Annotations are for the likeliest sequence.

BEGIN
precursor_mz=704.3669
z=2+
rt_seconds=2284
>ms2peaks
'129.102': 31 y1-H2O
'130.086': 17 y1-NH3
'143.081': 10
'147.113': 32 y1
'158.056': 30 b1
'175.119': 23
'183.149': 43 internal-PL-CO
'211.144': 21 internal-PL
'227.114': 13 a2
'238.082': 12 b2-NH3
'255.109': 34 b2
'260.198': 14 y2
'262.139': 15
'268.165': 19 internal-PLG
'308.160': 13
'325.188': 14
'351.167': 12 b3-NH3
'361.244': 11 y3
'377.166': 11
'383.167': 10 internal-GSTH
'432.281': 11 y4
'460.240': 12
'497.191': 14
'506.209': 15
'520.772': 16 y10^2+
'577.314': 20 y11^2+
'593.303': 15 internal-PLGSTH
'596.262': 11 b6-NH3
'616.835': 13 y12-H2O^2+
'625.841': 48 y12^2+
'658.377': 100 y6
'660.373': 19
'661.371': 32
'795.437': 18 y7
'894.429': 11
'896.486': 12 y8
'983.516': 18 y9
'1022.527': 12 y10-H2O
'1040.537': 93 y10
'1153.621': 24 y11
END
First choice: [+43.0058]-NPLGSTHPEATLK
Estimated confidence: 99%
Modified residues: carbamylation on the N-terminus | Theoretical neutral mass: 1406.7154 Da | Error: +2.7 ppm | Matched intensity: 79% | Bonds covered: 11 of 12 | Source protein: Lipopolysaccharide-responsive and beige-like anchor protein (LRBA, P50851) | Protein positions: 1998-2010

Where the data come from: Sample origin: Homo sapiens. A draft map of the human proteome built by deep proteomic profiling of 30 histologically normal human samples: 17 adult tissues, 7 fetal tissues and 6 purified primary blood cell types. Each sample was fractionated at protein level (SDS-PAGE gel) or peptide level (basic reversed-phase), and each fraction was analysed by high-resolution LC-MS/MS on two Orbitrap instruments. Recorded for this sample: clinical group: histologically normal; time: adult; material: CD4+ T cells; extract: basic reversed-phase peptide fractionation; method: basic reversed-phase fractionation, LTQ Orbitrap Elite; fraction: 14. Proteins were digested with trypsin. Tandem mass spectra were obtained by HCD.